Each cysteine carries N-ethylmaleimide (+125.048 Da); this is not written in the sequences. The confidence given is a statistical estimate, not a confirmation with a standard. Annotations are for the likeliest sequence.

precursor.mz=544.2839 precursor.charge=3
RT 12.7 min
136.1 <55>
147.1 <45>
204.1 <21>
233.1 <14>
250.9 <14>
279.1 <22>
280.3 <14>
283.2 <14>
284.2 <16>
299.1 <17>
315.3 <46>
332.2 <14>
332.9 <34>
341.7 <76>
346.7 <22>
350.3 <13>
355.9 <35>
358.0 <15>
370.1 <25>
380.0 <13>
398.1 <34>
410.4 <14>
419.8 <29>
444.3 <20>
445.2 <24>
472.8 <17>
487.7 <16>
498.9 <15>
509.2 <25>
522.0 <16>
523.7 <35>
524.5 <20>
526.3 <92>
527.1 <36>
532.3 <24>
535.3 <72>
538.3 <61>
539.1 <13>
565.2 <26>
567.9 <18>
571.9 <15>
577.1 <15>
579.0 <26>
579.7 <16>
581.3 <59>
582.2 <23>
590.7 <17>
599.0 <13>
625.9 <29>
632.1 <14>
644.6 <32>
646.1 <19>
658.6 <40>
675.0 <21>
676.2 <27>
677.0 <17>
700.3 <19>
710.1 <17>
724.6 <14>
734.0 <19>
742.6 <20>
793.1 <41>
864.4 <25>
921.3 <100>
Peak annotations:
147.1: y1
315.3: y3
565.2: y5
283.2: y5^2+
793.1: y6
864.4: y7
921.3: y8
299.1: b6^2+
710.1: b7
355.9: b7^2+
419.8: b9^2+
577.1: b11^2+
658.6: b12^2+
538.3: precursor-18^3+
136.1: immonium Y
Top candidate: ARKPGSIGACSYPAK (0.99)
Mods: only the fixed ones
Calculated monoisotopic mass: 1629.8297 Da
Share of listed intensity explained: 32%
Bond coverage: 8 of 14
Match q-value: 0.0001
Order taken from the database: A1-S6, P13-A14

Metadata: Peptides were generated by digestion with trypsin. For these measurements the instrument was Orbitrap Fusion Lumos and fragmentation was done by HCD. Fragment tolerance: 0.5 m/z.